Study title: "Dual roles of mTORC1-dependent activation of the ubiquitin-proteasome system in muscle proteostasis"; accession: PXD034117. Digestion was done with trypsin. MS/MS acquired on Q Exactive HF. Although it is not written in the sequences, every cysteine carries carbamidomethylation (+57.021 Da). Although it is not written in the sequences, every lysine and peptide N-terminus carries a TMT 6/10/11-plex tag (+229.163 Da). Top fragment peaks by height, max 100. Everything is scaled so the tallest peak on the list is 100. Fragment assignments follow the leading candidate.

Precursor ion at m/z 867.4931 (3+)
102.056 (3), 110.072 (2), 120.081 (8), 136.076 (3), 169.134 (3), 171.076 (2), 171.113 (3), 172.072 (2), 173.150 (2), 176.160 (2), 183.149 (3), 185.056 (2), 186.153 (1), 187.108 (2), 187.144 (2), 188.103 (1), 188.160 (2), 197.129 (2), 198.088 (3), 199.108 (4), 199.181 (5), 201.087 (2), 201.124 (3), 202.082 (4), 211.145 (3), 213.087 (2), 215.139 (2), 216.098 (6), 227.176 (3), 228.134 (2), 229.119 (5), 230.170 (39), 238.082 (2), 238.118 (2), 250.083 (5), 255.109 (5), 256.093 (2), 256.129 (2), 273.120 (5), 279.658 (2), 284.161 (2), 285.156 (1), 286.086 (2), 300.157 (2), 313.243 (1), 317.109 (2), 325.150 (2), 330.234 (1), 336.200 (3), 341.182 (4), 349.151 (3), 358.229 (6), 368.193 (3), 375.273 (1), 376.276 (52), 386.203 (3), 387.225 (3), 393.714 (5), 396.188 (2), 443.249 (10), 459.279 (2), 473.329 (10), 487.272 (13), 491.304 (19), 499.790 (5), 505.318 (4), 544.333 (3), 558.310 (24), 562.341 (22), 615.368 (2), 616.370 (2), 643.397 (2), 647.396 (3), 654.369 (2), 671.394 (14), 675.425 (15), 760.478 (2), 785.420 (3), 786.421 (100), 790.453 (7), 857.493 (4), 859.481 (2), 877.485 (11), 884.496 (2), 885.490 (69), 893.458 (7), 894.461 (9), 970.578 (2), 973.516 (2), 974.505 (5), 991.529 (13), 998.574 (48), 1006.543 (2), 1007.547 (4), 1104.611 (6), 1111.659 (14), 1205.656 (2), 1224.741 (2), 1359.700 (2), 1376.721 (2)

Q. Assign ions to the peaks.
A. 376.276 is y1+ +K, 491.304 is y2+ +D, 562.341 is y3+ +A, 675.425 is y4+ +L, 790.453 is y5+ +D, 877.485 is y6+ +S, 991.529 is y7+ +N, 1104.611 is y8+ +L, 1205.656 is y9+ +T, 1376.721 is y11+ +GN, 358.229 is b1+ +Q, 487.272 is b2+ +E, 558.310 is b3+ +A, 671.394 is b4+ +I, 786.421 is b5+ +D, 885.490 is b6+ +V, 998.574 is b7+ +L, 1111.659 is b8+ +L, 1224.741 is b9+ +L, 544.333 is y3-H2O+, 859.481 is y6-H2O+, 973.516 is y7-H2O+, 974.505 is y7-NH3+, 1359.700 is y11-NH3+, 654.369 is b4-NH3+, 330.234 is a1+, 459.279 is a2+, 643.397 is a4+, 857.493 is a6+, 970.578 is a7+, 171.113 is internal LG, 172.072 is internal GN, 187.144 is internal TL-CO, 188.103 is internal NT-CO, 197.129 is internal TL-H2O, 198.088 is internal NT-H2O, 199.181 is internal LL-CO, 201.087 is internal EA, 201.124 is internal ID-CO, 202.082 is internal NS, 215.139 is internal TL, 216.098 is internal NT, 227.176 is internal LL, 228.134 is internal LN, 229.119 is internal ID, 255.109 is internal GNT-H2O, 273.120 is internal GNT, 285.156 is internal LGN, 300.157 is internal AID, 317.109 is internal NSD, 386.203 is internal LGNT, 102.056 is imm. E, 230.170 is tag ion

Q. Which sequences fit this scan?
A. {"QEAIDVLLLGNTLNSDLADK": 0.99}

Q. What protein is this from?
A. Synaptojanin-1 (Synj1, Q8CHC4), residues 473 to 492.

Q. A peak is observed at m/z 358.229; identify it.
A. The m/z 358.229 peak is b1+, meaning the first residue (Q), charge 1+.

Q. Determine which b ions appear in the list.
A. b1, b2, b3, b4, b5, b6, b7, b8 and b9.